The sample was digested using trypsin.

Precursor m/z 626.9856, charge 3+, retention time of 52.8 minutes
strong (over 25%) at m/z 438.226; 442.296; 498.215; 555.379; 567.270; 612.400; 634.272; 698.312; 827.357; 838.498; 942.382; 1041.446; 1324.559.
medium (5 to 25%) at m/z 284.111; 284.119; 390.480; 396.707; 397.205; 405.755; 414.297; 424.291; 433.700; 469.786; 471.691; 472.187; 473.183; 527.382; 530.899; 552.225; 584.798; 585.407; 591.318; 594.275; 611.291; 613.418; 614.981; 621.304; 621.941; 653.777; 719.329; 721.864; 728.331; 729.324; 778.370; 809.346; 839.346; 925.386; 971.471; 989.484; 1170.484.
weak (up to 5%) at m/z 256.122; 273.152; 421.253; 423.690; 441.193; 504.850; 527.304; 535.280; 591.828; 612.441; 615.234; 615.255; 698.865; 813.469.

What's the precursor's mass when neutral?
Evaluating 3 × (m/z − 1.00728) gives 1877.935 Da.

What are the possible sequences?
KITVIGPEVDEMEFGSK
Confidence in the match: 0.99
Also possible: none

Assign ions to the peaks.
273.152 y3-H2O
284.119 int. GPE
397.205 int. IGPE
424.291 b4-H2O
438.226 y4
441.193 int. PEVD
442.296 b4
471.691 y8(2+)
473.183 int. EVDE
527.382 a5
555.379 b5
567.270 y5
591.318 b11(2+)
612.400 b6
621.304 parent-NH3(3+)
634.272 y11(2+)
653.777 y12-H2O(2+)
698.312 y6
719.329 y13(2+)
809.346 y7-H2O
827.357 y7
838.498 b8
942.382 y8
1041.446 y9
1170.484 y10
1324.559 y12

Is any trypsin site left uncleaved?
Missed cleavages: 1; C-terminal to K1.

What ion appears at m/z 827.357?
m/z 827.357 represents y7, namely the last 7 residues (EMEFGSK), charge 1+.

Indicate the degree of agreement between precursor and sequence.
Calc. m/z 626.9888, error -5.0 ppm.